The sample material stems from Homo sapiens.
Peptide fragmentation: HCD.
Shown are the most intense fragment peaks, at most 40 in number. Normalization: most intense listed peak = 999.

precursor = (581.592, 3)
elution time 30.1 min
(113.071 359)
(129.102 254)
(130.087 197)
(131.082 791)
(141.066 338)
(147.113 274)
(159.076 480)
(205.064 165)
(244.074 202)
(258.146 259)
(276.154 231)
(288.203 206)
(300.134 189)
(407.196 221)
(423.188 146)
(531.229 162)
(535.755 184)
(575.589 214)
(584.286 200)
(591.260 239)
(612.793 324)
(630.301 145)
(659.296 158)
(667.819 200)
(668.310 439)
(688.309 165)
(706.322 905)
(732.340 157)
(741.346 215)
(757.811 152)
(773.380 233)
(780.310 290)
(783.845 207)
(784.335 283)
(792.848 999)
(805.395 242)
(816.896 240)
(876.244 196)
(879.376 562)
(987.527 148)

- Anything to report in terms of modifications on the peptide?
  Yes - carbamidomethylation on C2 and oxidation on M12.

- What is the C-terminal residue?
  Lysine, written K.

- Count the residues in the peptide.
  Number of residues: 14.

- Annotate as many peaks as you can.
  y1-H2O: 129.10
y1-NH3: 130.09
y1: 147.11
b2-H2O: 244.07
y2-H2O: 258.15
y2: 276.15
y3: 423.19
y8^2+: 535.76
precursor-H2O^3+: 575.59
y9^2+: 584.29
y4-H2O: 591.26
y10^2+: 612.79
y11-H2O^2+: 667.82
y11-NH3^2+: 668.31
y5-H2O: 688.31
y5: 706.32
y12-H2O^2+: 732.34
y12^2+: 741.35
y6: 805.40

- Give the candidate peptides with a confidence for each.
  TC[Carbamidomethyl]EQGPHQVPWM[Oxidation]EK
Confidence in the match: 99%
Not ruled out: none

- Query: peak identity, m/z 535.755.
  That peak, m/z 535.755, is y8^2+: the last 8 residues (HQVPWMEK), charge 2+.